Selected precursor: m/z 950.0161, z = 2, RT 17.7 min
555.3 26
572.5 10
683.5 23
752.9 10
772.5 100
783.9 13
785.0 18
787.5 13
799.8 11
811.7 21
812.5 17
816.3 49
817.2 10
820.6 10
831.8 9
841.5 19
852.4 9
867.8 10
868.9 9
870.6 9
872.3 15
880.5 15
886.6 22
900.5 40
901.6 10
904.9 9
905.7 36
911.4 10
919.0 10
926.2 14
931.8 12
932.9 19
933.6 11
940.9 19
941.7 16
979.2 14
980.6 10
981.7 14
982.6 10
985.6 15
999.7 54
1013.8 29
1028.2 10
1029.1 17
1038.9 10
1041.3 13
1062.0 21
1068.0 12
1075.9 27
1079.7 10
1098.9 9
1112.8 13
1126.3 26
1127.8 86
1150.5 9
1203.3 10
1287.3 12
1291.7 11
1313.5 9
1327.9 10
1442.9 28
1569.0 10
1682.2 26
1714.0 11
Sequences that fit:
- NTLKDSQVLKPNTEIQA (prob. 0.99)
PTMs: none
Chemical formula: C81H139N23O29
Explained intensity: 41%
Observed mass: 1898.018 Da
Peak identities: y7 772.5, b10 1127.8, b9 999.7, y8 900.5, b16(2+) 905.7, y9 1013.8, y13 1442.9, b5-NH3 555.3, b8 886.6, b7 787.5, y10 1112.8, y8 iso1 901.6, b5 572.5, b14 1569.0, y12 1327.9

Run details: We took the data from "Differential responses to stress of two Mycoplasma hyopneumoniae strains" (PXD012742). Species in the dataset: Mesomycoplasma hyopneumoniae J and Mesomycoplasma hyopneumoniae 7448. Experimental condition: strain: 7448; treatment: control (no stress). Enzyme: trypsin. The measurements used LTQ Orbitrap Elite as the mass spectrometer and CID for fragmentation. Fragment masses are of low resolution, good to about 0.5 m/z.